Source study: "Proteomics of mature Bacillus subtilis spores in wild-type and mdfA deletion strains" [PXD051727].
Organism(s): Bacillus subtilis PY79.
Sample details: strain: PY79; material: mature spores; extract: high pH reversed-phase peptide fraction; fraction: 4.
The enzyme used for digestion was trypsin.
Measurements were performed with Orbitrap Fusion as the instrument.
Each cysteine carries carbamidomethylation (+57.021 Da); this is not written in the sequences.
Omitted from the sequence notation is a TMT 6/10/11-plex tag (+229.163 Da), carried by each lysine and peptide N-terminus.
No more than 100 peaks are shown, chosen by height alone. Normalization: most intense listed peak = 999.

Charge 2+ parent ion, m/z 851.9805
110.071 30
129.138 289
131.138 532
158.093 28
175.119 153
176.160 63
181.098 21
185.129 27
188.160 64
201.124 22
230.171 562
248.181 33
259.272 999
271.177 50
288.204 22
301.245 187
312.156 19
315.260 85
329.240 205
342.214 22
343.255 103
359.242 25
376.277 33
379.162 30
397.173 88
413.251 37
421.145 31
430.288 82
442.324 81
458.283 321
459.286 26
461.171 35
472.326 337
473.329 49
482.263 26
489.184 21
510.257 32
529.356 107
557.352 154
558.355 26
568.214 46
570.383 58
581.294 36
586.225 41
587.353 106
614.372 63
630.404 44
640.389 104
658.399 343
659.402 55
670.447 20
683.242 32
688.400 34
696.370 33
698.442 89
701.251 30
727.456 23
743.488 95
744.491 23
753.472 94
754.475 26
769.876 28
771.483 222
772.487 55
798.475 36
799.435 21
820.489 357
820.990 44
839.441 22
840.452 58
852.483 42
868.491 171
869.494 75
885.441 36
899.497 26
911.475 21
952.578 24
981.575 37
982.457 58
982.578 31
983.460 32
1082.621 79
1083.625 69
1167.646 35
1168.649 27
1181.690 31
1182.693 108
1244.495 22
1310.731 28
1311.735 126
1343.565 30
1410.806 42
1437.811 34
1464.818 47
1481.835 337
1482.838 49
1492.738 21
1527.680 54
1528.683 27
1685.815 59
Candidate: VEVTIPM[Oxidation]TDLALR
Confidence: 99%
Could also be: none
Modifications: oxidation on M7
Chemical formula: C72[13C]4H132N17[15N]O23S
Monoisotopic mass: 1701.9538 Da
Mass error: -4.3 ppm
Bonds covered: 11 of 12
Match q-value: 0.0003
Source protein: Ribosome hibernation promotion factor (yvyD, P28368)
Protein positions: 53-65
Measured neutral mass: 1701.946 Da
Identified fragments: 129.138 tag reporter; 131.138 tag reporter; 158.093 y1-NH3+; 175.119 y1+; 230.171 intact tag; 271.177 y2-NH3+; 288.204 y2+; 301.245 a1+; 329.240 b1+; 342.214 y3-NH3+; 359.242 y3+; 430.288 a2+; 458.283 b2+; 459.286 b2+ iso1; 461.171 PM[Oxidation]TD internal; 472.326 y4+; 473.329 y4+ iso1; 529.356 a3+; 557.352 b3+; 558.355 b3+ iso1; 587.353 y5+; 630.404 a4+; 640.389 b4-H2O+; 658.399 b4+; 659.402 b4+ iso1; 688.400 y6+; 743.488 a5+; 744.491 a5+ iso1; 753.472 b5-H2O+; 754.475 b5-H2O+ iso1; 771.483 b5+; 772.487 b5+ iso1; 868.491 y8-CH4SO+; 869.494 y8-CH4SO+ iso1; 981.575 y9-CH4SO+; 982.578 y9-CH4SO+ iso1; 1082.621 y10-CH4SO+; 1083.625 y10-CH4SO+ iso1; 1167.646 b9-CH4SO+; 1168.649 b9-CH4SO+ iso1; 1181.690 y11-CH4SO+; 1310.731 y12-CH4SO+